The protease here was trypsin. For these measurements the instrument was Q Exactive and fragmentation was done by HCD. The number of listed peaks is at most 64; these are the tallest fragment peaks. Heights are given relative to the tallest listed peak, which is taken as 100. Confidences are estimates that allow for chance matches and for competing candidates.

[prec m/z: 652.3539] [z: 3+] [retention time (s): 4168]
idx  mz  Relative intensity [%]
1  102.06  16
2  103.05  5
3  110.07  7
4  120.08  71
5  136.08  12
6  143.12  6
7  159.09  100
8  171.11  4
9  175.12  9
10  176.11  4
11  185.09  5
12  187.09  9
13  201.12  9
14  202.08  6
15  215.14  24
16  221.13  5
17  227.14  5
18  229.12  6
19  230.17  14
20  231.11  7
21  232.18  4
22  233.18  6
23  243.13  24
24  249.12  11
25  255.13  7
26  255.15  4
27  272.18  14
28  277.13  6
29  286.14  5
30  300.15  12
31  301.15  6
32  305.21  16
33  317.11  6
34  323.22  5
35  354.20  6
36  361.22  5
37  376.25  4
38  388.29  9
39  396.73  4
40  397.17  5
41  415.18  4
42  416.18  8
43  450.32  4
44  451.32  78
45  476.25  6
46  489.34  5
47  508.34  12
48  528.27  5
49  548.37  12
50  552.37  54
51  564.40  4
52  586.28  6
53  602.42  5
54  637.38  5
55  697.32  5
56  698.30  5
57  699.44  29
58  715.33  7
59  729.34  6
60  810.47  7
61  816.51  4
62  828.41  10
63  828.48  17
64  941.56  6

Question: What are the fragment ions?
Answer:
451.32 → y1 +K[+304.2071]
552.37 → y2 +T
699.44 → y3 +F
828.48 → y4 +E
941.56 → y5 +I
243.13 → b2 +IE
300.15 → b3 +G
528.27 → b5 +LD
729.34 → b7 +SN
828.41 → b8 +V
810.47 → y4-H2O
215.14 → a2
143.12 → int GL-CO
171.11 → int GL
201.12 → int LD-CO
202.08 → int SN
221.13 → int FT-CO
229.12 → int LD
231.11 → int FT-H2O
249.12 → int FT
286.14 → int GLD
301.15 → int SNV
317.11 → int DSN
415.18 → int EGLD
416.18 → int DSNV
102.06 → imm(E)
120.08 → imm(F)
159.09 → imm(W)
305.21 → intact tag

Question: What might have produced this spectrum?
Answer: IEGLDSNVWIEFTK[+304.2071] (secure, 99%)

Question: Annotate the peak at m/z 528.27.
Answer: At m/z 528.27: b5, corresponding to the first 5 residues (IEGLD), charge 1+.